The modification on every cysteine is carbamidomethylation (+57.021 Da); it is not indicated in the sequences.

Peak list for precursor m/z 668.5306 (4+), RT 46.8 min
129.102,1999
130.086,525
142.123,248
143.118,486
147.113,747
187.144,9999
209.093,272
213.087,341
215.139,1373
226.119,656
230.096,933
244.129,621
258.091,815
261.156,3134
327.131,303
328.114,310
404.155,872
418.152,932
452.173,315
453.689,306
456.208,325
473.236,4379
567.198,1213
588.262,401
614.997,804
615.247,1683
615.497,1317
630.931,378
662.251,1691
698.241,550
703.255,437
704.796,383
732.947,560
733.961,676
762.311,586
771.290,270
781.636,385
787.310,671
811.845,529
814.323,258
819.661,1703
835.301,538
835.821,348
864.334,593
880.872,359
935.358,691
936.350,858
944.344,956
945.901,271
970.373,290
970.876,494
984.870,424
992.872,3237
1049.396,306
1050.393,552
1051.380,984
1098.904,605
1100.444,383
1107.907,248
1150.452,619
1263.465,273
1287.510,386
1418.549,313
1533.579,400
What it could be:
#1 TLPCGHDMHVDCYREPDDPDNK (0.99)
Modified residues: only the fixed ones; Elemental formula: C109H163N33O40S3; Error: +1.3 ppm; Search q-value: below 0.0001; Observed mass: 2670.093 Da; Stretches of unproven order: T1-L2, G5-D7, M8-H9, C12-D17, P19-D20
Assignments:
y1-H2O: 129.102
y1-NH3: 130.086
y1: 147.113
a2: 187.144
PD internal: 213.087
b2: 215.139
PC-CO internal: 230.096
y2-NH3: 244.129
PC internal: 258.091
y2: 261.156
PDN internal: 327.131
PDD internal: 328.114
PCGH internal: 452.173
y4-NH3: 456.208
y4: 473.236
PCGHD internal: 567.198
y5: 588.262
y20^4: 614.997
y20^4 isotope: 615.247
y20^4 2nd isotope: 615.497
y15^3: 630.931
PCGHDM internal: 698.241
y11^2: 704.796
y18^3: 733.961
y12^2: 762.311
y19^3: 787.310
y13^2: 811.845
y20^3: 819.661
y15^2: 945.901
y18^2: 1100.444

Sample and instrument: The sample was taken from Trichoplusia ni. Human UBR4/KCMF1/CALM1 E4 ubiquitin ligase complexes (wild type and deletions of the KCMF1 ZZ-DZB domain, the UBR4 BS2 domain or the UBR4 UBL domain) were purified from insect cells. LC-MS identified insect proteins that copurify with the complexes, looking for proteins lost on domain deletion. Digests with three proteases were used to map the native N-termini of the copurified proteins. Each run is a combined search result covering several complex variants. Experimental condition: strain: High Five cells; material: purified recombinant human UBR4/KCMF1/CALM1 complex with copurified insect proteins; extract: HisTrap affinity and size-exclusion purification. Protein digestion was performed with trypsin. The mass spectrometer used was Orbitrap Exploris 480, with HCD as the fragmentation method.